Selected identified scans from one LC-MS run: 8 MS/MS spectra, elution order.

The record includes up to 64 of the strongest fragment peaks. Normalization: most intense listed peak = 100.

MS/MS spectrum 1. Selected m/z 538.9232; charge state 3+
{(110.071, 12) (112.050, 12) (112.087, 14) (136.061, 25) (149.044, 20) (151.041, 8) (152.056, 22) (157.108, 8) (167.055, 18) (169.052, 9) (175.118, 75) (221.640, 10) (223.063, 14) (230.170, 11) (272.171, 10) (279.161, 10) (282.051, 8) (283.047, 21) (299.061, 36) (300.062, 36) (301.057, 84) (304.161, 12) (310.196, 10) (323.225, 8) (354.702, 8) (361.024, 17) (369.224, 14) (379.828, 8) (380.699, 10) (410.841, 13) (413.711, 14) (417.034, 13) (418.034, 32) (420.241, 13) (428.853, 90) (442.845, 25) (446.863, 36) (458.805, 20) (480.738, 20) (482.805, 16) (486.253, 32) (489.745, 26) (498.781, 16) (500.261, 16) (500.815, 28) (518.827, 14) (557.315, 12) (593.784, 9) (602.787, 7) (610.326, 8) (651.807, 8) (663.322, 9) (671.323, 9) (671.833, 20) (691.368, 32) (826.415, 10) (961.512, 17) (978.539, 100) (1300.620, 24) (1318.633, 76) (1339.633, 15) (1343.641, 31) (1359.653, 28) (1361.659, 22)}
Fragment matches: 175.118 y1 +R | 557.315 y4 +PER | 279.161 y4(2+) | 420.241 b1 +(tmtpro)-D | 691.368 b3 +RD | 157.108 y1-18 | 826.415 y7-98 | 413.711 y7-98(2+) | 380.699 b4-98(2+) | 480.738 b6-98(2+) | 593.784 b8-98(2+) | 671.833 b9-98(2+) | 112.087 immonium R-17
Candidate: (tmtpro)-DRDS(ph)AEPERR
Certainty: high, 99%
Precursor error: -0.4 ppm
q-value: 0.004
Order not fixed by the main ion series: R2-D3, S4-E6, P7-R9

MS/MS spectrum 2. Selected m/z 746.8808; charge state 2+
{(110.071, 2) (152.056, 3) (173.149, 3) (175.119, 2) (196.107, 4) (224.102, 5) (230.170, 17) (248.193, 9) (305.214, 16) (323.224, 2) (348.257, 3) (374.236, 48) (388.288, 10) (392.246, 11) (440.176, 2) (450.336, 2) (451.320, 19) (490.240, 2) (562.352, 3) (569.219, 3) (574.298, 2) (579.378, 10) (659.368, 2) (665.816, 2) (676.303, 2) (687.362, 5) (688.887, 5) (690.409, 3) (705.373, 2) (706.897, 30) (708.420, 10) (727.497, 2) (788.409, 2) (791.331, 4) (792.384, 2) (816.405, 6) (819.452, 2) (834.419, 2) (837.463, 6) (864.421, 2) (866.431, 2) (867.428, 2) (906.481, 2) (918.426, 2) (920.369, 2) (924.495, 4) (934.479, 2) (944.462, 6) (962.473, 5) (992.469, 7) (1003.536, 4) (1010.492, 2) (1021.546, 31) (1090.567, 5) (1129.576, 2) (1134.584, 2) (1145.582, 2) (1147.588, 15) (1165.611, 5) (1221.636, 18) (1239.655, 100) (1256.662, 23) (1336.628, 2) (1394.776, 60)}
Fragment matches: 451.320 y1 +K(tmtpro) | 579.378 y2 +Q | 708.420 y3 +E | 837.463 y4 +E | 924.495 y5 +S | 1021.546 y6 +P | 562.352 y2-17 | 690.409 y3-18 | 819.452 y4-18 | 906.481 y5-18 | 1003.536 y6-18 | 687.362 b4-98 | 816.405 b5-98 | 944.462 b6-98 | 305.214 intact tag
Candidate: (tmtpro)-S(ph)PSEEQK(tmtpro)
Certainty: high, 99%
Precursor error: +0.2 ppm
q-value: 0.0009
Order not fixed by the main ion series: none

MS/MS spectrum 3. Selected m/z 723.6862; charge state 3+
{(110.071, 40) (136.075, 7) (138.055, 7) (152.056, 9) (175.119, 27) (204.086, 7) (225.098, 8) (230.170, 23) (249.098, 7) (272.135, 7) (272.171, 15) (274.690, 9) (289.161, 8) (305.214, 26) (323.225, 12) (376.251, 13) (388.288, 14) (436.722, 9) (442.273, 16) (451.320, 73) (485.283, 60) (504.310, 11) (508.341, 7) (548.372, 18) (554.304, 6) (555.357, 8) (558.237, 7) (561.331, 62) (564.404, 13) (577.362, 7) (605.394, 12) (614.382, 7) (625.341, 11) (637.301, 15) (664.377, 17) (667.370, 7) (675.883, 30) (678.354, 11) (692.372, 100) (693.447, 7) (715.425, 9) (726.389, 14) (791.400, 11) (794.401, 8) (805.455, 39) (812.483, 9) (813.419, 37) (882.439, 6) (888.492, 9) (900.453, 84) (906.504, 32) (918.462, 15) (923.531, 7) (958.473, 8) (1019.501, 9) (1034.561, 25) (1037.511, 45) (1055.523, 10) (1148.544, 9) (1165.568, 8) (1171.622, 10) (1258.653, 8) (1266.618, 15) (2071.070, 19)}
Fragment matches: 175.119 y1 +R | 289.161 y2 +N | 485.283 y4 +PV | 376.251 b1 +(tmtpro)-A | 504.310 b3 +GA | 561.331 b4 +G | 692.372 b5 +M | 805.455 b6 +I | 906.504 b7 +T | 1034.561 b8 +Q | 1171.622 b9 +H | 1258.653 b10 +S | 272.135 y2-17 | 554.304 y5-98 | 625.341 y6-98 | 726.389 y7-98 | 813.419 y8-98 | 900.453 y9-98 | 1037.511 y10-98 | 1165.568 y11-98 | 1266.618 y12-98 | 888.492 b7-18 | 664.377 a5 | 225.098 int(HS) | 110.071 immonium H | 305.214 intact tag
Candidate: (tmtpro)-AGAGMITQHSSTAS(ph)PVNR
Certainty: high, 99%
Precursor error: -0.1 ppm
Order not fixed by the main ion series: G2-A3, S11-S14, P15-V16

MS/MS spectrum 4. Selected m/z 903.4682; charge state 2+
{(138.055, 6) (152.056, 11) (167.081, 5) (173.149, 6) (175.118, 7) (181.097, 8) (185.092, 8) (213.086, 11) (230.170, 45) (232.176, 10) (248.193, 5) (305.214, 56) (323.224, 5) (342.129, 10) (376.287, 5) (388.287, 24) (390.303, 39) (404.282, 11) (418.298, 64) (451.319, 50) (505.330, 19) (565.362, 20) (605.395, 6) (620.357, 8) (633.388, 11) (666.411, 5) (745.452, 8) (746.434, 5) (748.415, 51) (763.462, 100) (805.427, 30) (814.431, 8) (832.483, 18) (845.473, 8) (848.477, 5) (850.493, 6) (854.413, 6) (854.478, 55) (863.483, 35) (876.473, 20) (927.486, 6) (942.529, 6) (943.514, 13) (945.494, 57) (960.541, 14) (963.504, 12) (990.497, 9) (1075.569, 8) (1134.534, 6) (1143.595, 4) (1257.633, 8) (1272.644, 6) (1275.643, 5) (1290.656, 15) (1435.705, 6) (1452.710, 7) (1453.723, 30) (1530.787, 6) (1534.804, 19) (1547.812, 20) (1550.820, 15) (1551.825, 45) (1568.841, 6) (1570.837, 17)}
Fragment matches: 451.319 y1 +K(tmtpro) | 565.362 y2 +N | 666.411 y3 +T | 763.462 y4 +P | 418.298 b1 +(tmtpro)-I | 505.330 b2 +S | 633.388 b3 +Q | 748.415 b4 +D | 876.473 b5 +Q | 745.452 y4-18 | 746.434 y4-17 | 832.483 y5-98 | 960.541 y6-98 | 1075.569 y7-98 | 1290.656 y9-98 | 945.494 b6-98 | 1143.595 b8-98 | 1257.633 b9-98 | 390.303 a1 | 605.395 a3 | 848.477 a5 | 854.478 p-98(2+) | 305.214 intact tag
Candidate: (tmtpro)-ISQDQS(ph)PTNK(tmtpro)
Certainty: high, 99%
Precursor error: +0.1 ppm
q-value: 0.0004
Order not fixed by the main ion series: none

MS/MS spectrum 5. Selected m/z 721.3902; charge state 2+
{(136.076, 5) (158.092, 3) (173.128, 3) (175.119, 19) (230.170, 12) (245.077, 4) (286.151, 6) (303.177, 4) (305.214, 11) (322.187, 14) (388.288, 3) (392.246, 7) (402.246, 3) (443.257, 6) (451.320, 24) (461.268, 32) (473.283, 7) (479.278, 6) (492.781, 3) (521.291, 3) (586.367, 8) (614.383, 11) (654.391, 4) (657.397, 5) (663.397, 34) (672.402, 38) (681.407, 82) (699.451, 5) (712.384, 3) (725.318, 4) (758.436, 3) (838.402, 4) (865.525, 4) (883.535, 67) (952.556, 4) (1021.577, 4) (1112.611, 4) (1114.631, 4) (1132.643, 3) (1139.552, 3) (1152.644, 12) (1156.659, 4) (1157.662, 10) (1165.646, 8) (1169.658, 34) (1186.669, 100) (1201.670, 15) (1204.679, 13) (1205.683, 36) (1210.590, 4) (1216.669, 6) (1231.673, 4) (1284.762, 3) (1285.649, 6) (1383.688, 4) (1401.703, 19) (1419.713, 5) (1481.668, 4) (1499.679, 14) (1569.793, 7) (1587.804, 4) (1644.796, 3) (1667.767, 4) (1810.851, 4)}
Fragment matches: 175.119 y1 +R | 303.177 y2 +Q | 402.246 y3 +V | 473.283 y4 +A | 586.367 y5 +L | 699.451 y6 +I | 883.535 y8 +PS | 392.246 b1 +(tmtpro)-S | 158.092 y1-17 | 286.151 y2-17 | 865.525 y8-18 | 952.556 y9-98 | 461.268 b2-98 | 725.318 b4-18 | 758.436 b5-98 | 838.402 b5-18 | 672.402 p-98(2+) | 712.384 p-18(2+) | 305.214 intact tag
Candidate: (tmtpro)-SS(ph)PSILAVQR
Certainty: high, 99%
Precursor error: -0.3 ppm
Order not fixed by the main ion series: P3-S4

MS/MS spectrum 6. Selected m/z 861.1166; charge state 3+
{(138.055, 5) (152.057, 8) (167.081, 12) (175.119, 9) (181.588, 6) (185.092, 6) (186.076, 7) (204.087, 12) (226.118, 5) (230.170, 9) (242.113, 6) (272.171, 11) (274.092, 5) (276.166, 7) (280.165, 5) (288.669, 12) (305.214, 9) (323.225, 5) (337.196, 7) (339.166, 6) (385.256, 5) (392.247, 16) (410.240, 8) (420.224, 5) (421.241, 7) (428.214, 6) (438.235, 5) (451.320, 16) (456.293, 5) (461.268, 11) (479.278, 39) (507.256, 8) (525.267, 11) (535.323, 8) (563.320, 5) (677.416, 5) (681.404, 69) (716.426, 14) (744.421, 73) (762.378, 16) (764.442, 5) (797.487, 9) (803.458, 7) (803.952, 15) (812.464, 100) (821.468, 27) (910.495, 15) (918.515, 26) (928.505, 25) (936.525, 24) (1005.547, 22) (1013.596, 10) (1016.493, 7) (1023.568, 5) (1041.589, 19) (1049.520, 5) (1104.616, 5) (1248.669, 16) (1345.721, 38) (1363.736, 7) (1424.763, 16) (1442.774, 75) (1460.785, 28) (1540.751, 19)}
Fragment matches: 175.119 y1 +R | 272.171 y2 +P | 385.256 y3 +L | 456.293 y4 +A | 681.404 y6 +PQ | 1016.493 y9 +PGT(ph) | 1540.751 y15 | 392.247 b1 +(tmtpro)-S | 479.278 b2 +S | 744.421 b5 +PPA | 928.505 b7 +PS | 1041.589 b8 +L | 764.442 y7-98 | 821.468 y8-98 | 918.515 y9-98 | 1005.547 y10-98 | 1104.616 y11-98 | 1248.669 y13-98 | 1345.721 y14-98 | 1442.774 y15-98 | 461.268 b2-18 | 910.495 b7-18 | 716.426 a5 | 1013.596 a8 | 167.081 int(SP-18) | 185.092 int(SP) | 226.118 int(PQ) | 242.113 int(PGS) | 339.166 int(PPGS) | 410.240 int(PQAL) | 428.214 int(PGSVS) | 438.235 int(PPGSV) | 525.267 int(PPGSVS) | 563.320 int(PPAPSL) | 305.214 intact tag
Candidate: (tmtpro)-SSPPAPSLPPGSVSPGT(ph)PQALPR
Certainty: fairly high, 95%
Precursor error: +0.2 ppm
Order not fixed by the main ion series: P3-A5, P6-S7, P9-S14, P15-T17, P18-Q19

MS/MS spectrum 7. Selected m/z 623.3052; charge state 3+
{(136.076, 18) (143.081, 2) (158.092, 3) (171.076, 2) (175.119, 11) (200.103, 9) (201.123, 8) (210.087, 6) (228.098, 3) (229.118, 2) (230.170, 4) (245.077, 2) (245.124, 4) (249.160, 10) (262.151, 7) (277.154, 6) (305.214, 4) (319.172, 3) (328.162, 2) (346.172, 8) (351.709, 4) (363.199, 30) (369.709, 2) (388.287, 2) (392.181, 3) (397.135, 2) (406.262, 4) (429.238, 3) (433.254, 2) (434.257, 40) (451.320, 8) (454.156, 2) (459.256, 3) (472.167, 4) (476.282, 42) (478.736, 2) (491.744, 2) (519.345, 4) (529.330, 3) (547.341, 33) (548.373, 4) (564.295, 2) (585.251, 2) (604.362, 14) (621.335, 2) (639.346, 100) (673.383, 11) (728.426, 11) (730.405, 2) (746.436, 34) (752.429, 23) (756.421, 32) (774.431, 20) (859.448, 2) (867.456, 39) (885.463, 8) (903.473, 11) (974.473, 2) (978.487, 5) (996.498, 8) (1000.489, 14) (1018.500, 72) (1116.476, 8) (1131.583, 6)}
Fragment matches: 175.119 y1 +R | 262.151 y2 +S | 363.199 y3 +T | 476.282 y4 +I | 639.346 y5 +Y | 752.429 y6 +I | 867.456 y7 +D | 996.498 y8 +E | 434.257 b1 +(tmtpro)-E | 547.341 b2 +L | 604.362 b3 +G | 1116.476 b7 | 158.092 y1-17 | 245.124 y2-17 | 346.172 y3-17 | 459.256 y4-17 | 621.335 y5-18 | 978.487 y8-18 | 529.330 b2-18 | 673.383 b4-98 | 774.431 b5-98 | 903.473 b6-98 | 1018.500 b7-98 | 1131.583 b8-98 | 406.262 a1 | 519.345 a2 | 201.123 int(DI-28) | 229.118 int(DI) | 245.077 int(ED) | 249.160 int(IY-28) | 277.154 int(IY) | 392.181 int(DIY) | 136.076 immonium Y | 305.214 intact tag
Candidate: (tmtpro)-ELGS(ph)TEDIYITSR
Certainty: fairly high, 85%
Other candidates: (tmtpro)-ELGST(ph)EDIYITSR - very low, 15%
Precursor error: +0.0 ppm
Order not fixed by the main ion series: S4-T5

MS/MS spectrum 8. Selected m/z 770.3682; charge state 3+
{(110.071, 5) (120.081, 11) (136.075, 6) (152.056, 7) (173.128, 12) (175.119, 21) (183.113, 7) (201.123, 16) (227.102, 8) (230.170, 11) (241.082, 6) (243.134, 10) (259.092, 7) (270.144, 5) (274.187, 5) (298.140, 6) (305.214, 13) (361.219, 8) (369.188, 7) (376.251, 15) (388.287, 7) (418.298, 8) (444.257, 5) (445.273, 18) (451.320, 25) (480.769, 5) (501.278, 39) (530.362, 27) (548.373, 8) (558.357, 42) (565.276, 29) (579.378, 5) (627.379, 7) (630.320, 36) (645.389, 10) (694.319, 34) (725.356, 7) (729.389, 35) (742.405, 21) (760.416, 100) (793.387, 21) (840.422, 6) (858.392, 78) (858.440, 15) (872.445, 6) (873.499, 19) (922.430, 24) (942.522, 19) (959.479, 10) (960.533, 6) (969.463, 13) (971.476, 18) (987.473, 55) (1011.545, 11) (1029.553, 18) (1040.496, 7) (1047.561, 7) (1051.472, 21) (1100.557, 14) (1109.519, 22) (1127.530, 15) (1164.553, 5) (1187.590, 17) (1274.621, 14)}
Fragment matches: 175.119 y1 +R | 274.187 y2 +V | 361.219 y3 +S | 565.276 y5 +GM(ox) | 694.319 y6 +E | 793.387 y7 +V | 922.430 y8 +E | 1051.472 y9 +E | 1164.553 y10 +L | 376.251 b1 +(tmtpro)-A | 858.392 b5 | 971.476 b6 +L | 444.257 y4-64 | 501.278 y5-64 | 630.320 y6-64 | 729.389 y7-64 | 987.473 y9-64 | 1100.557 y10-64 | 1187.590 y11-64 | 1274.621 y12-64 | 445.273 b2-98 | 558.357 b3-98 | 645.389 b4-98 | 725.356 b4-18 | 760.416 b5-98 | 873.499 b6-98 | 960.533 b7-98 | 1040.496 b7-18 | 1047.561 b8-98 | 1127.530 b8-18 | 173.128 int(LS-28) | 183.113 int(LS-18) | 201.123 int(LS) | 241.082 int(EE-18) | 243.134 int(LE) | 259.092 int(EE) | 305.214 intact tag
Candidate: (tmtpro)-AS(ph)LSDLSSLEEVEGM(ox)SVR
Certainty: high, 99%
Precursor error: -0.1 ppm
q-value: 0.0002
Order not fixed by the main ion series: S2-D5, G14-M15

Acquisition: The sample was prepared from Mus musculus. The sample: material: chondrocytes; extract: phosphopeptide enriched (Fe-NTA); fraction: 09. The protease used was trypsin. Acquisition was done on Orbitrap Fusion Lumos.